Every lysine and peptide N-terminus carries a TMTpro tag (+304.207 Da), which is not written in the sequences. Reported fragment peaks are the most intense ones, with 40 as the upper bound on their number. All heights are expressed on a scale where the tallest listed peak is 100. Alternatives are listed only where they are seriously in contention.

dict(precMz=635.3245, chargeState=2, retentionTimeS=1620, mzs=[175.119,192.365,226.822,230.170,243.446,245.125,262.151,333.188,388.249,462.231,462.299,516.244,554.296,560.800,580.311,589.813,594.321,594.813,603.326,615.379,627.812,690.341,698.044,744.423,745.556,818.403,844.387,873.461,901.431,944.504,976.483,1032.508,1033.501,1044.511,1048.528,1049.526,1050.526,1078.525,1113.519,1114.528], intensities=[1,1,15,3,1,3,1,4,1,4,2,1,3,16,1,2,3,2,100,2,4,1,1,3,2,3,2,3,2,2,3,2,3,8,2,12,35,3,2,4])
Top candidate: M(+15.99)QVEEASR (confidence 90%)
PTMs: oxidation on M1; Chemical formula: C45[13C]7H89N13[15N]2O19S; Mass error: -0.9 ppm; Intensity explained: 49%
Annotated peaks: 175.119 is y1 | 245.125 is y2-NH3 | 262.151 is y2 | 333.188 is y3 | 462.231 is y4 | 580.311 is b2 | 603.326 is p-CH4SO^2 | 615.379 is b3-CH4SO | 690.341 is y6 | 744.423 is b4-CH4SO | 818.403 is y7 | 873.461 is b5-CH4SO | 944.504 is b6-CH4SO

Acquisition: Peptides were generated by digestion with trypsin. Data were collected on Orbitrap Fusion Lumos.